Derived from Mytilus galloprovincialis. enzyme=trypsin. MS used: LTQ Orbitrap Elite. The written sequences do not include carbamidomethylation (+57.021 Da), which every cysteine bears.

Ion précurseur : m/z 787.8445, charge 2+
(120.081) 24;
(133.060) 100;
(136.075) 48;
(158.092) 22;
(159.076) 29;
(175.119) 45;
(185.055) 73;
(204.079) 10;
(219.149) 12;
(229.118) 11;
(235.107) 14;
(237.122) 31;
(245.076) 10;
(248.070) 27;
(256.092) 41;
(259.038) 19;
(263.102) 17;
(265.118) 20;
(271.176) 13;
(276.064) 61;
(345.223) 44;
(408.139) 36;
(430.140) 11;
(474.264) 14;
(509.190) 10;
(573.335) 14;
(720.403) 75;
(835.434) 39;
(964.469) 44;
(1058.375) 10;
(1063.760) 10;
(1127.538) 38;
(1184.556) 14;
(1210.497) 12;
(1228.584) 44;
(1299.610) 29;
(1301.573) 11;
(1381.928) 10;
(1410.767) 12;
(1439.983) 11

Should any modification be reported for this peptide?
No, none.

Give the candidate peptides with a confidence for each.
DCATYEDFVEGLR (prob. 99%)

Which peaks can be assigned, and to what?
720.403 y6, 276.064 b2, 136.075 immonium Y, 175.119 y1, 345.223 y3, 1228.584 y10, 964.469 y8, 835.434 y7, 1127.538 y9, 408.139 internal-YED, 237.122 internal-TY-CO, 1299.610 y11, 248.070 a2, 120.081 immonium F, 158.092 y1-NH3, 265.118 internal-TY, 263.102 internal-DF, 474.264 y4, 573.335 y5, 235.107 internal-DF-CO, 271.176 y2-NH3, 229.118 internal-VE, 430.140 b4-H2O, 245.076 internal-ED, 509.190 internal-TYED

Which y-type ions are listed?
y1, y3, y4, y5, y6, y7, y8, y9, y10 and y11.

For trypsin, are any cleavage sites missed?
No site was missed.

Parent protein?
Sulfhydryl light chain (MGAL_10B060016, A0A8B6FY03), residues 79 to 91.